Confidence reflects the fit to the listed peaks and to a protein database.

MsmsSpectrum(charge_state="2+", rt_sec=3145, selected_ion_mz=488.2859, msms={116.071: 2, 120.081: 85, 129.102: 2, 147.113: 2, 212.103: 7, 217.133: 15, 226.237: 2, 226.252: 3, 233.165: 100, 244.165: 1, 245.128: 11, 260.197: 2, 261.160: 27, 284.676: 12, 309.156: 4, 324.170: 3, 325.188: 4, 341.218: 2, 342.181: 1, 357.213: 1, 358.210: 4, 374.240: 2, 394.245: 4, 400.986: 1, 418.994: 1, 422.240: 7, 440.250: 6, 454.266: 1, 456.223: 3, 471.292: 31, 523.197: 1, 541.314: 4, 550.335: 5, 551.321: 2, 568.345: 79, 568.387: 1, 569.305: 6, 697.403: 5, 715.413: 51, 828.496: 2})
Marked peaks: a2 = 233.17, imm(F) = 120.08, y5 = 568.35, y6 = 715.41, y4 = 471.29, b2 = 261.16, internal-FP-CO = 217.13, y5^2 = 284.68, internal-FP = 245.13, internal-PPNI = 422.24, internal-PN = 212.10, y6^2 = 358.21, internal-PNI = 325.19, internal-PPN = 309.16, internal-FPPN = 456.22, y3 = 374.24, y2 = 260.20, y5-NH3 = 551.32, y1 = 147.11, y7 = 828.50, y1-H2O = 129.10, y3-NH3 = 357.21, y4-NH3 = 454.27, internal-FPP = 342.18
Candidate: FIFPPNIK, probability 99%
Molecular formula: C50H74N10O10; Calculated mass: 974.5589 Da; Precursor error: -1.7 ppm; Intensity explained: 90%; Cleavages seen: 7 of 7; Peptide ends: one end was not made by the enzyme; Order taken from the database: none

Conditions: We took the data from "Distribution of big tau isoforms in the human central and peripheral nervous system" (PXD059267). organism=Homo sapiens. Protease: trypsin. These are HCD spectra acquired on Orbitrap Exploris 480.